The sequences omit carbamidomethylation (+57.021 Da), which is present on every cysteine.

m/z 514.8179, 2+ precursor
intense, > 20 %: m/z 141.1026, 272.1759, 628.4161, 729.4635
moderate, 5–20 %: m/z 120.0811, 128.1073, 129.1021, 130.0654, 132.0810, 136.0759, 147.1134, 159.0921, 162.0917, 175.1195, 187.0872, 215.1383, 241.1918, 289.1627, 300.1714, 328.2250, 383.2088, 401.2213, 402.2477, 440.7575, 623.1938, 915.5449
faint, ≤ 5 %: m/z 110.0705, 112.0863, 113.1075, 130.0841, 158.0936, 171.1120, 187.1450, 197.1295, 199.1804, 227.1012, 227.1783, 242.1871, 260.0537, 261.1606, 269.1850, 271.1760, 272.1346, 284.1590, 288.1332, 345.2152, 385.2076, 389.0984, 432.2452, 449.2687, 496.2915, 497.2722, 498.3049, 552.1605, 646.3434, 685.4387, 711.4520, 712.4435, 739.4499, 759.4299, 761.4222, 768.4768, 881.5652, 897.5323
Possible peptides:
  IWTLLLGGR, probability 0.99
Chemical formula: C49H81N13O11
Calculated monoisotopic mass: 1027.6179 Da
Share of listed intensity explained: 57%
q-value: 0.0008
Protein match: Nuclear pore complex protein Nup98-Nup96 (A0A8R2LZA8)
Location: 1371-1379
Neutral mass: 1027.621 Da
Stretches of unproven order: none
Ions assigned: 175.1195 y1, 289.1627 y3, 402.2477 y4, 628.4161 y6, 729.4635 y7, 915.5449 y8, 300.1714 b2, 401.2213 b3, 158.0936 y1-NH3, 272.1346 y3-NH3, 498.3049 y5-NH3, 711.4520 y7-H2O, 712.4435 y7-NH3, 897.5323 y8-H2O, 449.2687 y8-H2O²⁺, 383.2088 b3-H2O, 496.2915 b4-H2O, 272.1759 a2, 171.1120 int LG, 187.1450 int TL-CO, 197.1295 int TL-H2O, 199.1804 int LL-CO, 215.1383 int TL, 227.1783 int LL, 288.1332 int WT, 328.2250 int TLL, 112.0863 Imm-R-NH3, 159.0921 Imm-W

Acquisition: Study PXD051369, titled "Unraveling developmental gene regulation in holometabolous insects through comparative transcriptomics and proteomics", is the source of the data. The sample derives from Bombyx mori. The sample: material: whole animal; time: pupa, day 3 post-pupation; stage: pupa. Enzymatic digestion was performed using trypsin. Fragmentation: HCD; instrument: Orbitrap Exploris 480.